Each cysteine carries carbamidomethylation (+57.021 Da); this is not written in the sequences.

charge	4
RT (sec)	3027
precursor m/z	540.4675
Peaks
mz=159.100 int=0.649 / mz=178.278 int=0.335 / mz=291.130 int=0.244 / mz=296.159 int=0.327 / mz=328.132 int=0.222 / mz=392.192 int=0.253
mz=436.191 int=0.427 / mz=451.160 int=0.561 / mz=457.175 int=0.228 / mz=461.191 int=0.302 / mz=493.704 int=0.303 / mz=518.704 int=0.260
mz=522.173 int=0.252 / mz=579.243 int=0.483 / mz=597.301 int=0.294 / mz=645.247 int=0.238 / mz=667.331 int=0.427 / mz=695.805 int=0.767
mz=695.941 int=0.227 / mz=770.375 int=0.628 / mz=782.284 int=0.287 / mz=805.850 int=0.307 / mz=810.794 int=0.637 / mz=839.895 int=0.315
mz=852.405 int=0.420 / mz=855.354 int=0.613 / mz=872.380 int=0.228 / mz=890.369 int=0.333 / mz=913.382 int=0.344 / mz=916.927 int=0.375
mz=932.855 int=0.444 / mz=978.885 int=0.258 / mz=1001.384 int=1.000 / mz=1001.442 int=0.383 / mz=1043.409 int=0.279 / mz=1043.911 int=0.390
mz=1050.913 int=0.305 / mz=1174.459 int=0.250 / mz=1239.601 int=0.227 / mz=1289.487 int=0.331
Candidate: GESCDIPHCTDNCGFPHR (confident)
Modified residues: only the fixed ones; Formula: C86H127N29O31S3; Theoretical neutral mass: 2157.8415 Da; Intensity explained: 55%; Cleavages seen: 11 of 17; Protein match: Attractin (Atrn, Q9WU60); Position in protein: 278-295; Order not fixed by the main ion series: D5-H8, C9-T10, N12-C13, F15-P16
Assignments:
159.100: z1
291.130: c3
296.159: z2
436.191: z7^2+
451.160: c4
493.704: z8^2+
597.301: z5
645.247: c11^2+
695.941: z17^3+
782.284: c13^2+
810.794: c14^2+
855.354: z14^2+
872.380: z7+1
913.382: c8
932.855: c16^2+
978.885: z16^2+
1001.384: c17^2+
1043.409: z17^2+
1043.911: z17^2+ M+1
1174.459: c10
1289.487: c11

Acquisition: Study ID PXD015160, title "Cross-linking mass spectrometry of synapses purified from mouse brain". This one is from Mus musculus. The protease used was trypsin. Measured on LTQ Orbitrap (ETD).